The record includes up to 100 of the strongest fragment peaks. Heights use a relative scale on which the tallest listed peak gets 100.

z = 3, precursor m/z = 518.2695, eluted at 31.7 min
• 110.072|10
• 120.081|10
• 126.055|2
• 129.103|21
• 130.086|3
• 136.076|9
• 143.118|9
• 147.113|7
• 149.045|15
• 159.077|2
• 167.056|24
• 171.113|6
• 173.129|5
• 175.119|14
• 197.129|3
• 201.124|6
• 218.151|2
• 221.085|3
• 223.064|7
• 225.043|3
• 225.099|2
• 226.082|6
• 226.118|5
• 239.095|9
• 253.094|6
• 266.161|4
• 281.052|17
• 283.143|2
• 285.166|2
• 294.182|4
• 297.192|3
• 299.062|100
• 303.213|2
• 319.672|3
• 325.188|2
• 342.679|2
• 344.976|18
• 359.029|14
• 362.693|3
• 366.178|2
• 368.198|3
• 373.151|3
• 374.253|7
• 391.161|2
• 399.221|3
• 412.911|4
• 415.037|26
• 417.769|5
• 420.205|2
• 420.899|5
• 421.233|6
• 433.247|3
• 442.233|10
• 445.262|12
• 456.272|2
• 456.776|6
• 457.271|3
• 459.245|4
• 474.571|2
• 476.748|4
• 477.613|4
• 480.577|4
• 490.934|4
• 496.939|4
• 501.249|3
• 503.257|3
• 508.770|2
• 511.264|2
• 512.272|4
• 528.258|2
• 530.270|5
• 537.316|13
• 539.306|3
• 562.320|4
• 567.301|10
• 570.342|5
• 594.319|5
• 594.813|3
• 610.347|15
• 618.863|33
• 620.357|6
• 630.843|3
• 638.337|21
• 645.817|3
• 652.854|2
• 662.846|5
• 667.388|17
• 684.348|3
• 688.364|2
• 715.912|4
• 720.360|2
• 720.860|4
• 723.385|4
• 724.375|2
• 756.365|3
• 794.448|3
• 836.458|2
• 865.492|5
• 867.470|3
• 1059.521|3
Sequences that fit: {"IDHKFDLM[Oxidation]YAKR": 0.99}
Modified residues: oxidation on M8
Formula: C70H109N19O19S
Error: -0.1 ppm
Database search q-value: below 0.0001
From protein: Tubulin alpha chain (TUA, D8LPR8)
Ions assigned: 110.072 = imm(H), 120.081 = imm(F), 136.076 = imm(Y), 175.119 = y1, 201.124 = a2, 303.213 = y2, 342.679 = y5^2, 366.178 = b3, 374.253 = y3, 399.221 = y6^2, 442.233 = y10^3, 480.577 = y11^3, 496.939 = parent-CH4SO^3, 512.272 = parent-H2O^3, 530.270 = y8^2, 537.316 = y4, 562.320 = y9-CH4SO^2, 594.319 = y9^2, 620.357 = y5-CH4SO, 630.843 = y10-CH4SO^2, 662.846 = y10^2, 684.348 = y5, 688.364 = y11-CH4SO^2, 720.360 = y11^2, 720.860 = y11^2 iso1, 756.365 = b6, 1059.521 = y8

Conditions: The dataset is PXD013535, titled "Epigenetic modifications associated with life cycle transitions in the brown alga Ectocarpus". Sample from Ectocarpus siliculosus. Recorded for this sample: strain: Ec32; material: histones from isolated nuclei; extract: acid-extracted histones, SDS-PAGE gel band, protease digest. The protease here was trypsin. MS/MS on Q Exactive HF-X, fragmentation by HCD.